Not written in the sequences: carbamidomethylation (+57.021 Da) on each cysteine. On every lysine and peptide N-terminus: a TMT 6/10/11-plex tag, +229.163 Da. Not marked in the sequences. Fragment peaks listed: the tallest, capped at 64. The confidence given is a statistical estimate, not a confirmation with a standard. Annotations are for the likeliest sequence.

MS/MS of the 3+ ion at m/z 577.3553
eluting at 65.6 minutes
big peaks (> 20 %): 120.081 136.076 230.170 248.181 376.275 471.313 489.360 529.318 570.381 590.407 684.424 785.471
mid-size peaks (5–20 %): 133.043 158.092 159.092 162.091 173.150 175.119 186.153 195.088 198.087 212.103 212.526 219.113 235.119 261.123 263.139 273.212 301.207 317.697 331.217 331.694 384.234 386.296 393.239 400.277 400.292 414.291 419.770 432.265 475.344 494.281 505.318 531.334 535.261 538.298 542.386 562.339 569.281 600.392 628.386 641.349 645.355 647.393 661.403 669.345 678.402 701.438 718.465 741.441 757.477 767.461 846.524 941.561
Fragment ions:
376.28: y1
489.36: y2
590.41: y3
718.47: y4
846.52: y6
301.21: b1
414.29: b2
471.31: b3
570.38: b4
684.42: b5
785.47: b6
941.56: b8
701.44: y4-17
767.46: b6-18
273.21: a1
386.30: a2
542.39: a4
757.48: a6
230.17: tag ion
Top candidate: ALGVNTVGAQTLK, 0.99
Elemental formula: C71[13C]8H138N18[15N]2O22
Theoretical neutral mass: 1729.0504 Da
Precursor mass error: -3.6 ppm
Backbone bonds with an ion: 12 of 12
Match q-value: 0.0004
Protein: L-serine dehydratase/L-threonine deaminase (Sds, Q8VBT2)
Position in protein: 222-234
Residues the ladder does not order: none

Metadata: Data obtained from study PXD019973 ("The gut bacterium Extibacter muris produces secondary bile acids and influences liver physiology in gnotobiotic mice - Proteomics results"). The sample is from Mus musculus. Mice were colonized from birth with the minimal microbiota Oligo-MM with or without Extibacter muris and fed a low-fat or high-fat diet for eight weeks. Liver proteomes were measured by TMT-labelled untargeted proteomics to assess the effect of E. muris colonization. Recorded for this sample: material: liver. Digested with trypsin. Acquisition instrument: Q Exactive HF.